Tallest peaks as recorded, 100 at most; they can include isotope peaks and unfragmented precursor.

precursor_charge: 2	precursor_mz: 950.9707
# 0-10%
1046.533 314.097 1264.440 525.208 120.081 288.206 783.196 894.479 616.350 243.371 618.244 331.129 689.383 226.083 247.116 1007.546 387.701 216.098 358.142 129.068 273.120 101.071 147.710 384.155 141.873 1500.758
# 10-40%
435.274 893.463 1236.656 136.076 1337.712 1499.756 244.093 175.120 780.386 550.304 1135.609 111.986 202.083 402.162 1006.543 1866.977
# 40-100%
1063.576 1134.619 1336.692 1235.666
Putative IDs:
1. ASNEYTTAGILTEDFLR [99%]
Theoretical neutral mass: 1899.9214 Da
Precursor error: +2.9 ppm
Matched intensity: 72%
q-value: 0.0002
Fragment assignments:
mz,ion
175.120,y1
288.206,y2
435.274,y3
550.304,y4
780.386,y6
893.463,y7
1006.543,y8
1063.576,y9
1134.619,y10
1235.666,y11
1336.692,y12
1499.756,y13
273.120,b3
402.162,b4
1046.533,y9-NH3
384.155,b4-H2O
202.083,internal SN
216.098,internal NE-CO
226.083,internal NE-H2O
244.093,internal NE
120.081,imm F
136.076,imm Y
1007.546,y8 iso1
1500.758,y13 iso1

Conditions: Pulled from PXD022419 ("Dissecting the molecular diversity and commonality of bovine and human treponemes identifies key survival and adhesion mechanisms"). Recorded for this sample: organism: Treponema pedis; material: cell pellet. Protein cleavage by trypsin. The instrument used was Q Exactive.